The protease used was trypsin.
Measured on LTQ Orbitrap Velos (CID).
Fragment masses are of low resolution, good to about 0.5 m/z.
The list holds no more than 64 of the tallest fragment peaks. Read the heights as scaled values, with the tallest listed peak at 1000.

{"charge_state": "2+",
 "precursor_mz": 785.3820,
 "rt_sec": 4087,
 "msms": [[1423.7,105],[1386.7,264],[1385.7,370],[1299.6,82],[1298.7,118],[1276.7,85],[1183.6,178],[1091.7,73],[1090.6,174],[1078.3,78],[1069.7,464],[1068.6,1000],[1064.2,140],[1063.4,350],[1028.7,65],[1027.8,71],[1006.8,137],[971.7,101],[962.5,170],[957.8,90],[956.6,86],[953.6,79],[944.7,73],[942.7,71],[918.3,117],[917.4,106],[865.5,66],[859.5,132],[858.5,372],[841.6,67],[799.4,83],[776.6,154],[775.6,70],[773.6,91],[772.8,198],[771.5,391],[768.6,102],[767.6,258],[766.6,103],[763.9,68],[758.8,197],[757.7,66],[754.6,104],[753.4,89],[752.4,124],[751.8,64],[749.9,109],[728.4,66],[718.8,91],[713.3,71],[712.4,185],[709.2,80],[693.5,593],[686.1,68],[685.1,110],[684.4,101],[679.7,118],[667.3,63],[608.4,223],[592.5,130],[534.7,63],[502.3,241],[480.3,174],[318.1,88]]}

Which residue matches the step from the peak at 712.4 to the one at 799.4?
It works out to 87.0, which fits serine (S) (residue mass 87.0).

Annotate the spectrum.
[(480.3, "y3 +WFK"), (608.4, "y4 +Q"), (771.5, "y5 +Y"), (858.5, "y6 +S"), (1068.6, "y8 +PL"), (1183.6, "y9 +D"), (592.5, "y9^2"), (1298.7, "y10 +D"), (1385.7, "y11 +S"), (693.5, "y11^2"), (749.9, "y12^2 +I"), (502.3, "b5"), (712.4, "b7 +PL"), (799.4, "b8 +S"), (962.5, "b9 +Y"), (1090.6, "b10 +Q"), (1276.7, "b11 +W"), (1423.7, "b12 +F"), (841.6, "y6-NH3"), (953.6, "y7-H2O"), (684.4, "y11-H2O^2 or a7"), (776.6, "precursor-H2O^2"), (713.3, "b7 13C"), (859.5, "y6 13C"), (1069.7, "y8 13C"), (1091.7, "b10 13C"), (1299.6, "y10 13C"), (1386.7, "y11 13C")]

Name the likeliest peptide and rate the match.
AISDDPLSYQWFK
Chance of being right: 99%
Close rivals: none

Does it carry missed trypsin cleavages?
The peptide contains none.